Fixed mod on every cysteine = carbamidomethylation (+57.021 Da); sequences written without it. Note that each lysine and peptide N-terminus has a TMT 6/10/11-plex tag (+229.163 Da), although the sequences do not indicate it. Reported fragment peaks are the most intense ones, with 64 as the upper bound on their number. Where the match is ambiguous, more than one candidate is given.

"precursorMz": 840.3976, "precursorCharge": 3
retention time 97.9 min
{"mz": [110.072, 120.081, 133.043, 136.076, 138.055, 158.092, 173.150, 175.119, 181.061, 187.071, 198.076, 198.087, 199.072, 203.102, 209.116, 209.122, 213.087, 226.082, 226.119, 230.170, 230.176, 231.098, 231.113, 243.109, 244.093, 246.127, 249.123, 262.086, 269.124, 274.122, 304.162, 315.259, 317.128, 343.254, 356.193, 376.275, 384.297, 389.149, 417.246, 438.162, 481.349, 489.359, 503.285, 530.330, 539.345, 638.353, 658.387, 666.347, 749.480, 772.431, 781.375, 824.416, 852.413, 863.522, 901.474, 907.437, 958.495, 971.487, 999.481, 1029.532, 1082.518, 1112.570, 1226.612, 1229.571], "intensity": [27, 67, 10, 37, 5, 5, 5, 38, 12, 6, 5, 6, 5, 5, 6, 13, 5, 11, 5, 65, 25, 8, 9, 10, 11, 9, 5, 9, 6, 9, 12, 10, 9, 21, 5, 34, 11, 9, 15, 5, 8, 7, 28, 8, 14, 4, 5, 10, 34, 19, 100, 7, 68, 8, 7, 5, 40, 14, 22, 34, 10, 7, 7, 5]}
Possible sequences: {"LCYDAFTENM[Oxidation]AGENQLLER": "99%"}
Formula: C104[13C]4H168N27[15N]O37S2
Error: +1.5 ppm
Share of listed intensity explained: 73%
Bonds covered: 16 of 18
Protein: DNA-dependent protein kinase catalytic subunit (PRKDC, P78527)
Protein positions: 1918-1936
Observed mass: 2518.171 Da
Fragment matches:
b4	781.375
b5	852.413
F immonium	120.081
cleaved tag	230.170
y8	958.495
y1	175.119
Y immonium	136.076
y9	1029.532
b2	503.285
b6	999.481
b1	343.254
y6	772.431
y3	417.246
a6	971.487
y2	304.162
int EN	244.093
int EN-18	226.082
int NQ	243.109
b3	666.347
b7-18	1082.518
a1	315.259
C(cam) immonium	133.043
int NM[Oxidation]	262.086
int FT-18	231.113
int TE	231.098
y4	530.330
y7	901.474
a5	824.416
y10-64	1112.570
y11-64	1226.612
int DA	187.071
int TE-18	213.087
int FT	249.123
y1-17	158.092
y5	658.387
int NQL	356.193
int TE-28	203.102
b8	1229.571
a3	638.353

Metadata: In terms of species, the sample is from Homo sapiens. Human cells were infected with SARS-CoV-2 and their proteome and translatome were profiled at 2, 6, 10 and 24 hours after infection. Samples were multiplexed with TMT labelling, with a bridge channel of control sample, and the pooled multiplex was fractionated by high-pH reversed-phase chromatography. Sample details: run type: fraction series; material: cells; fraction: 3. Protease used: trypsin. Instrument: Q Exactive HF (fragmentation by HCD).